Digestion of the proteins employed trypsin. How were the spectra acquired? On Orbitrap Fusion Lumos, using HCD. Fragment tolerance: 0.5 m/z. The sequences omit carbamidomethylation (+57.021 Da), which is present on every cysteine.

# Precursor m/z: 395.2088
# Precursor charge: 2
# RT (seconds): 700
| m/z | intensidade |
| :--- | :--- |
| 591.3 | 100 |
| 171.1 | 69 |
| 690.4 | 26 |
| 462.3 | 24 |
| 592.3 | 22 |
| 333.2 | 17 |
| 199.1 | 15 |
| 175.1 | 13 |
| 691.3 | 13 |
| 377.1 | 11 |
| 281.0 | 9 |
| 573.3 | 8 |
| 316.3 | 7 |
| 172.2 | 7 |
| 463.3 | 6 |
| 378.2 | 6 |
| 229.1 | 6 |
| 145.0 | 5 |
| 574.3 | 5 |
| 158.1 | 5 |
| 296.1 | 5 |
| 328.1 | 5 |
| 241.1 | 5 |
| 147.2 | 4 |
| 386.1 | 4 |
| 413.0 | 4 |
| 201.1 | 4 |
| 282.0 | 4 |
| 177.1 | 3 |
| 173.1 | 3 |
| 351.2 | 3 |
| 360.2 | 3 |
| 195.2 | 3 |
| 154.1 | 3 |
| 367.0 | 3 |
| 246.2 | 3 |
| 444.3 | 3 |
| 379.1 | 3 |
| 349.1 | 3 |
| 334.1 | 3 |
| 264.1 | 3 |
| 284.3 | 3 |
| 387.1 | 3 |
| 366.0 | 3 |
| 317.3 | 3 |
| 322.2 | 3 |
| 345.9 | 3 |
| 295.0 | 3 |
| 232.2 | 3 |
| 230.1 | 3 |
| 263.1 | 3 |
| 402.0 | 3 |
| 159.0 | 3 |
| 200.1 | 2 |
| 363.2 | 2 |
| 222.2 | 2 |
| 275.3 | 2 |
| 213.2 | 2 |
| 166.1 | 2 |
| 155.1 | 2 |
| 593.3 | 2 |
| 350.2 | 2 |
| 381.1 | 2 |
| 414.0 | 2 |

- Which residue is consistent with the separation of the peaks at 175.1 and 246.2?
  The separation is 71.1, consistent with alanine (A) at residue mass 71.0.

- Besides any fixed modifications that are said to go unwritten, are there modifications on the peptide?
  The answer is no.

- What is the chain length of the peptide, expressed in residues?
  A total of 7 residues.

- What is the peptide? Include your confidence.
  VVEESAR
Confidence: 0.99

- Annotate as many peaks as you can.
  y1: 175.1
y2: 246.2
y3: 333.2
y4: 462.3
y5: 591.3
y6: 690.4
b2: 199.1
y1-NH3: 158.1
y4-H2O: 444.3
y5-H2O: 573.3
a2: 171.1
y4 M+1: 463.3
y5 M+1: 592.3
y6 M+1: 691.3

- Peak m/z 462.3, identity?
  The ion y4 accounts for m/z 462.3: the last 4 residues (ESAR), charge 1+.